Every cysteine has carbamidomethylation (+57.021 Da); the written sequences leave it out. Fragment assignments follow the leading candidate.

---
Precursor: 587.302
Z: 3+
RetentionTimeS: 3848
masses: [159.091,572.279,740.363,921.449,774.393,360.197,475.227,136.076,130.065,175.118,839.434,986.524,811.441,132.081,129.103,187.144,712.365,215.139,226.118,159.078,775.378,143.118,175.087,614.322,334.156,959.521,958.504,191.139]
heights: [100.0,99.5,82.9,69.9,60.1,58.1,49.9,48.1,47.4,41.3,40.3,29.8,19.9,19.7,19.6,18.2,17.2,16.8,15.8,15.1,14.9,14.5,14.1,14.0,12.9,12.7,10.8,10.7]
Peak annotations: 159.091 imm(W) | 175.118 y1+ | 334.156 int(FW) | 360.197 y3+ | 475.227 y4+ | 572.279 b6+ | 740.363 b8+ | 774.393 y6+ | 811.441 a9+ | 839.434 b9+ | 921.449 y7+ | 958.504 a10+ | 986.524 b10+
Best match: ARATGDPAVFWLDANR
Estimated probability: 90%
PTMs: none | Bond coverage: 7 of 15 | Neutral mass: 1758.884 Da | Residues the ladder does not order: A1-D6, P7-A8, W11-L12, A14-N15

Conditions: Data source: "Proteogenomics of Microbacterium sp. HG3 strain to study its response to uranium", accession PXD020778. Biological source: Microbacterium sp. Conditions of this sample: strain: HG3. The protease used was trypsin. These spectra were measured on Q Exactive HF.